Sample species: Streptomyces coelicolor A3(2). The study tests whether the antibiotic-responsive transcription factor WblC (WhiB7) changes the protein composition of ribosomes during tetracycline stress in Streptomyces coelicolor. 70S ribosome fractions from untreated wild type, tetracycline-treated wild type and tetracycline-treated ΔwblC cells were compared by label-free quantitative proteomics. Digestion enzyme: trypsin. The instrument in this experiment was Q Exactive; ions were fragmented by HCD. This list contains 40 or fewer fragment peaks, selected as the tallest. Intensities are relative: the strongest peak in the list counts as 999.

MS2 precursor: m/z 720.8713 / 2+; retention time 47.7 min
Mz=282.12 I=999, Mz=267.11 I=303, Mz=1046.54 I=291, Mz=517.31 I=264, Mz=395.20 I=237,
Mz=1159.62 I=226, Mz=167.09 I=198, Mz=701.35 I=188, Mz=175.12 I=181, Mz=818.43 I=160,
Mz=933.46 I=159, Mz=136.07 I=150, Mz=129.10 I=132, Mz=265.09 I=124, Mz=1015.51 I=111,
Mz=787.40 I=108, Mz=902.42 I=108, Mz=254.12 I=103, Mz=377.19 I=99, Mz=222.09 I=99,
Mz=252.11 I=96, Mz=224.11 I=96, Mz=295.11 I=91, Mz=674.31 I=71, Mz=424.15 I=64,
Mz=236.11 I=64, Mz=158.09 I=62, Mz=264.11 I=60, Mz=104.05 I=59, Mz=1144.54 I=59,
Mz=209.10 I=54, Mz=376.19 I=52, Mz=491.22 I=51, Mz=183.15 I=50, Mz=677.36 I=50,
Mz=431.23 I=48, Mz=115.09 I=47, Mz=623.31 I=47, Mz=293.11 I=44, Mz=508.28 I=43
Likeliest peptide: SH[Carbamidomethyl]LLDSVDAASLR, probability 70%
Fragment matches: y1-17 158.09 | y1 175.12 | a2 254.12 | b2-18 264.11 | b2 282.12 | b3-18 377.19 | b3 395.20 | b4 508.28 | y5 517.31 | b5 623.31 | y12(2+) 677.36 | y8 818.43 | y9 933.46 | y10 1046.54 | y11 1159.62